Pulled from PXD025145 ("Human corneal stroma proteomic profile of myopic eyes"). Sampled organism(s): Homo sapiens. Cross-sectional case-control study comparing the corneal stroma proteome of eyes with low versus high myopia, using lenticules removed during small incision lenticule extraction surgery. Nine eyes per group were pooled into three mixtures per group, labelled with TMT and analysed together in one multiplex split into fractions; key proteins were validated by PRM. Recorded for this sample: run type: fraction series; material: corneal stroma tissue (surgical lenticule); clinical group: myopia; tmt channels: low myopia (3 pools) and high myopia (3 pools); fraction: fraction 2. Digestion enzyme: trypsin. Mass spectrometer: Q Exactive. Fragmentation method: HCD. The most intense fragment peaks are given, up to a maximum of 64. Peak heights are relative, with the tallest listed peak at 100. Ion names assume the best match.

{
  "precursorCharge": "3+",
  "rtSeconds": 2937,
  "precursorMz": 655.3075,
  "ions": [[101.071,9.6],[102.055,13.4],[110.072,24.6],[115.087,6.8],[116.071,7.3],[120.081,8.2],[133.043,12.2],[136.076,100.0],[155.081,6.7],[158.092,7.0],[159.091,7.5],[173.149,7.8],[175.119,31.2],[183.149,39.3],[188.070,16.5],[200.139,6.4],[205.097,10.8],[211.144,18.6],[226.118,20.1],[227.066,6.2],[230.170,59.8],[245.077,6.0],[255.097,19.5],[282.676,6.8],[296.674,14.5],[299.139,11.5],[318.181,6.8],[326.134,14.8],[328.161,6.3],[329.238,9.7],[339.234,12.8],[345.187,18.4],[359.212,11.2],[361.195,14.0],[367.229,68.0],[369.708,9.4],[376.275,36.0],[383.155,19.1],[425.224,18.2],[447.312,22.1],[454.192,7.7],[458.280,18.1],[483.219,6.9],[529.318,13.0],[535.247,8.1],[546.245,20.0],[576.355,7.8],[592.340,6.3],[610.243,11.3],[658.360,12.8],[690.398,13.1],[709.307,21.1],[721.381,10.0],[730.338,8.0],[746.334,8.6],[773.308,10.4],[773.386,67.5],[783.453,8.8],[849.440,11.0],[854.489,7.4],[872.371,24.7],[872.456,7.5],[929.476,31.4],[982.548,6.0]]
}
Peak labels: 175.119 y1 +R | 610.243 y4 +C(cam)M(ox)Q | 773.308 y5 +Y | 329.238 b1 +(tmt)-V | 458.280 b2 +E | 529.318 b3 +A | 658.360 b4 +E | 773.386 b5 +D | 872.456 b6 +V | 929.476 b7 +G | 158.092 y1-NH3 | 546.245 y4-CH4SO | 709.307 y5-CH4SO | 872.371 y6-CH4SO | 483.219 GVYY internal | 101.071 Q immonium | 102.055 E immonium | 133.043 C(cam) immonium | 136.076 Y immonium | 230.170 intact tag
Top hit: (tmt)-VEAEDVGVYYC(cam)M(ox)QR
Reliability: 0.98
Monoisotopic mass: 1962.9018 Da | Bonds covered: 10 of 13 | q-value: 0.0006 | Source protein: Immunoglobulin kappa variable 2-40 (IGKV2-40, A0A087WW87) | Location: 104-117 | Taxon: Homo sapiens | Observed mass: 1962.901 Da | Order not shown by the fragments: V8-Y9, C11-Q13